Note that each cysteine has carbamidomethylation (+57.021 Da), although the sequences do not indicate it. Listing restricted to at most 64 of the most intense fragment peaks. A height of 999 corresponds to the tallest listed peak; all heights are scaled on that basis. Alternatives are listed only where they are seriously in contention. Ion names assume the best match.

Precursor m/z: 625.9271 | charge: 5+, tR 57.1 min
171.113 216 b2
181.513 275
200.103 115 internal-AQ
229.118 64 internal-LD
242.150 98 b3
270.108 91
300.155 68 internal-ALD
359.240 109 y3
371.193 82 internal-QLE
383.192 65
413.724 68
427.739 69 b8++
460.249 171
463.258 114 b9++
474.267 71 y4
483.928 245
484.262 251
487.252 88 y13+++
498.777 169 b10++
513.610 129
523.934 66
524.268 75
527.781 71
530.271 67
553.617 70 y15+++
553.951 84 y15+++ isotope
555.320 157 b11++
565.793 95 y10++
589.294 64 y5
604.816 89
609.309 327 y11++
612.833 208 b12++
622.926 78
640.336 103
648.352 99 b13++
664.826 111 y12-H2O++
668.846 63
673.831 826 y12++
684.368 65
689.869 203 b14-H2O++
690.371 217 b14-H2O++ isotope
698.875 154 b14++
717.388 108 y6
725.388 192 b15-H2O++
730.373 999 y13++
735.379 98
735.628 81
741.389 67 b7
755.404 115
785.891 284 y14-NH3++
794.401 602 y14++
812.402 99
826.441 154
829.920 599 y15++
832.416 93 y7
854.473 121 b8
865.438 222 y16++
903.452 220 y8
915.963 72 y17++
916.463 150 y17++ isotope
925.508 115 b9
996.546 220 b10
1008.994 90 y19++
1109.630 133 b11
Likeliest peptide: VAAVDREIAALDATAAQLESNIADKDDALR (99%)
PTMs: none | Calculated mass: 3124.6000 Da | Share of listed intensity explained: 76% | Protein: Tektin (CHLREDRAFT_24358, A8J8F6) | Protein positions: 378-407 | Organism: Chlamydomonas reinhardtii | Order taken from the database: V1-A2, V4-E7, N21-I22, A28-R30

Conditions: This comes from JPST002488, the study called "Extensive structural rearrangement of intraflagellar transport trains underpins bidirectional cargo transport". Sample organism: Chlamydomonas reinhardtii. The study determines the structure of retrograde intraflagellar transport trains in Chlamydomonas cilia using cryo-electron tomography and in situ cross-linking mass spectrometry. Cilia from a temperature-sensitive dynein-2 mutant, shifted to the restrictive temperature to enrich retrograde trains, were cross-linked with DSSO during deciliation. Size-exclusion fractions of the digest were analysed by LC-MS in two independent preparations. Conditions of this sample: strain: CC-4422 (dhc1b-3, mt+); genotype: dhc1b-3 temperature-sensitive dynein-2 heavy chain mutant; material: cilia; treatment: 34 °C for 10 hours, in situ DSSO cross-linking; medium: Tris-acetate-phosphate (TAP); extract: DSSO cross-linked peptides, size exclusion chromatography fraction; fraction: SEC A4. Proteins were proteolysed with trypsin. The peptides were measured on Orbitrap Eclipse.